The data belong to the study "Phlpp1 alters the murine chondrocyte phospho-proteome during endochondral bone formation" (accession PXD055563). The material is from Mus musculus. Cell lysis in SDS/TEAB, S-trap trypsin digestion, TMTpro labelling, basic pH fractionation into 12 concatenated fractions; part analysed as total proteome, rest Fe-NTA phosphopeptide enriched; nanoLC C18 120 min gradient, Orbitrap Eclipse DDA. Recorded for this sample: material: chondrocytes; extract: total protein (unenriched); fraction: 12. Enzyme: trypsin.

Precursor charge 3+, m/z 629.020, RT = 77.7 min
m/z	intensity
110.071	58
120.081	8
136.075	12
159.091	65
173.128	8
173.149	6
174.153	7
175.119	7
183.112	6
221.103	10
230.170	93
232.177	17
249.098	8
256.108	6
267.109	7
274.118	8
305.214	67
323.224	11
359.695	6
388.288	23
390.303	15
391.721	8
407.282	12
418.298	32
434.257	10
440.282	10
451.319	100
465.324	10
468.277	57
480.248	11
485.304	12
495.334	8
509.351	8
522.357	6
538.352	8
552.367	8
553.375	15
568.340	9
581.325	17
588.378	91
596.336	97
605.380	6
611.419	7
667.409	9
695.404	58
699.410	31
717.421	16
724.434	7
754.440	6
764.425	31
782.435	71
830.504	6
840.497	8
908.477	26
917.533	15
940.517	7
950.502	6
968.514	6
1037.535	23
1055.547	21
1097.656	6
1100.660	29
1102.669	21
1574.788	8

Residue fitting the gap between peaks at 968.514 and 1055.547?
Difference 87.033, in line with serine (S) (residue mass 87.032).

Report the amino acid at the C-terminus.
K, that is, lysine.

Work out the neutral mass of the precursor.
By the relation M = (m/z − 1.00728) × 3, M is 1884.038 Da.

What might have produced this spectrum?
[TMTpro]-YQVSWSLEHK[TMTpro]
Confidence: 99%

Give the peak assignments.
y1 (451.319), y2 (588.378), y3 (717.421), y4 (830.504), y5 (917.533), b1 (468.277), b2 (596.336), b3 (695.404), b4 (782.435), b5 (968.514), b6 (1055.547), y3-H2O (699.410), b4-H2O (764.425), b5-H2O (950.502), b6-H2O (1037.535), a1 (440.282), a2 (568.340), a3 (667.409), a4 (754.440), a5 (940.517), internal EH-H2O (249.098), internal SW-H2O (256.108), internal EH (267.109), internal SW (274.118), imm. H (110.071), imm. Y (136.075), imm. W (159.091), tag ion (305.214)